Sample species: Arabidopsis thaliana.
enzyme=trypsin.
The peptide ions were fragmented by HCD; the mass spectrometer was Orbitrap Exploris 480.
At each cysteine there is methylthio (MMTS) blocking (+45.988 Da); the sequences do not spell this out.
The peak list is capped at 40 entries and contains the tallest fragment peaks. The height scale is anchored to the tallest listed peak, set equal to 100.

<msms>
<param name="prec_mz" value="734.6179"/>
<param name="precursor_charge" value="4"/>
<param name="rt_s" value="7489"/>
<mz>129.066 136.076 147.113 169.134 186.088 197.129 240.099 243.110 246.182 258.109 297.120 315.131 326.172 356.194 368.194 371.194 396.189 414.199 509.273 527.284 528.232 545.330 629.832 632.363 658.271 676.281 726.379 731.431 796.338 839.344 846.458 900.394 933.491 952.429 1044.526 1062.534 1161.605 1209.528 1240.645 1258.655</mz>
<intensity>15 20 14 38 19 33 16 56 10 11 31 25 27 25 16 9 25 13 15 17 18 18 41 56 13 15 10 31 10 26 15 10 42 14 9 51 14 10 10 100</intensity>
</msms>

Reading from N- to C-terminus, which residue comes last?
It is lysine (K).

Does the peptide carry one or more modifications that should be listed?
Nope.

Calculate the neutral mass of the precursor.
2934.442 Da, obtained as 4 × (m/z − 1.00728).

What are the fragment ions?
147.113 is y1; 246.182 is y2; 545.330 is y5; 632.363 is y6; 731.431 is y7; 846.458 is y8; 933.491 is y9; 1062.534 is y10; 1161.605 is y11; 1258.655 is y12; 629.832 is y12 2+; 315.131 is b3; 414.199 is b4; 527.284 is b5; 676.281 is b6; 839.344 is b7; 952.429 is b8; 1209.528 is b10; 1044.526 is y10-H2O; 1240.645 is y12-H2O; 297.120 is b3-H2O; 396.189 is b4-H2O; 509.273 is b5-H2O; 658.271 is b6-H2O; 169.134 is PV-CO internal; 186.088 is GQ internal; 197.129 is PV internal; 240.099 is EQ-H2O internal; 243.110 is GGQ internal; 258.109 is EQ internal; 326.172 is PVE internal; 356.194 is QLGG internal; 371.194 is IEQ internal; 528.232 is PVESD internal; 136.076 is imm(Y)

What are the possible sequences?
EGQVLCYIEQLGGQIPVESDVSGEIVK
Estimated confidence: firm, 98%

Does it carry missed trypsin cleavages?
Missed cleavages: none.